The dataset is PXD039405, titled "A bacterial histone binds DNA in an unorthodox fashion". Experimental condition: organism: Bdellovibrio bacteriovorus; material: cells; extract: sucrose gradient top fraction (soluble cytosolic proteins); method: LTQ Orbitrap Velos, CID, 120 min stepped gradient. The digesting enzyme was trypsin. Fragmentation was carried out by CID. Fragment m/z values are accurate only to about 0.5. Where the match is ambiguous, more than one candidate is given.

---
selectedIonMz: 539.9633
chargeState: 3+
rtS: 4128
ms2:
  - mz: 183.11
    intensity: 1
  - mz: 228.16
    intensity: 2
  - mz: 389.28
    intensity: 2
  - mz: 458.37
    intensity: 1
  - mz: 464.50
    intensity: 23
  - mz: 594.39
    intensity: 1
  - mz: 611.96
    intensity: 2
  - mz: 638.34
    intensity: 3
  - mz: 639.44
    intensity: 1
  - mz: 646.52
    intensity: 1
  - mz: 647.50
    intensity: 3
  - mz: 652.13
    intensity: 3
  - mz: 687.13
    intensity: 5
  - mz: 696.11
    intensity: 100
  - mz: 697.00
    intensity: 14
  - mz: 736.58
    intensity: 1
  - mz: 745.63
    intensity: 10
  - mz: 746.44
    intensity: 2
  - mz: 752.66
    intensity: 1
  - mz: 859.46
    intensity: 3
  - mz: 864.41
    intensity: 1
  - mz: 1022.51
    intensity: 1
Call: KVPAEAYYGIHTLR, high
Intensity explained: 85%
Cleavages seen: 7 of 13
Species: Bdellovibrio bacteriovorus
Assignments: y3 (389.28) | y7 (859.46) | y8 (1022.51) | y10 2+ (611.96) | y11 2+ (647.50) | y12 2+ (696.11) | y12 3+ (464.50) | y13 2+ (745.63) | b2 (228.16) | y11-H2O 2+ (638.34) | y12-H2O 2+ (687.13)